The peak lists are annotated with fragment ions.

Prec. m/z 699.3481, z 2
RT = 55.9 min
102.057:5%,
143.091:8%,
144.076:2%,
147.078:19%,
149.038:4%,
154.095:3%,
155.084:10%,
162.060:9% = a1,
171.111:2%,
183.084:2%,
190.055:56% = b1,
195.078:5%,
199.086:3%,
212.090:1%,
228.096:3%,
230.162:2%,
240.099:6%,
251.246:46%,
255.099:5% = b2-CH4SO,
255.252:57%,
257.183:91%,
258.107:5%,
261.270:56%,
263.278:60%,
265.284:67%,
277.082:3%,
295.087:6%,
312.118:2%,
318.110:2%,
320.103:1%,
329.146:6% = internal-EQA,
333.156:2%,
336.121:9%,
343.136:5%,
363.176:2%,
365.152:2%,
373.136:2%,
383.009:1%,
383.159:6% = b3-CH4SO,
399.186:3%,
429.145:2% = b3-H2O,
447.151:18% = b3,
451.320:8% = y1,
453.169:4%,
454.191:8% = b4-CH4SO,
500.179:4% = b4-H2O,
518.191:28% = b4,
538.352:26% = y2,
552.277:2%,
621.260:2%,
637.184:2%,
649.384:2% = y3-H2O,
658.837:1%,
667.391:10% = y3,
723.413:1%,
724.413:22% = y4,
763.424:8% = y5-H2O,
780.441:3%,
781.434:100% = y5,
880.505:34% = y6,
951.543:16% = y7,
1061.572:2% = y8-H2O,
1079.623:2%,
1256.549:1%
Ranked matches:
1. [Acetyl]-M[Oxidation]EQAVGGESK[TMTpro] (prob. 99%)
Formula: C51[13C]7H97N13[15N]2O22S | Theoretical neutral mass: 1396.6829 Da | Bond coverage: 8 of 9 | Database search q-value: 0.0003 | Precursor neutral mass: 1396.682 Da | Order taken from the database: E2-Q3

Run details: The sample originates from Cricetulus griseus. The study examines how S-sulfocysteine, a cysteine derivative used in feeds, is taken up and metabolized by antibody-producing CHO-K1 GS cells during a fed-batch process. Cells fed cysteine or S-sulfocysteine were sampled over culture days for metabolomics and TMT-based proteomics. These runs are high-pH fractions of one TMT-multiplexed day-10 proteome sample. Digestion of the proteins employed trypsin. Source instrument: timsTOF Pro.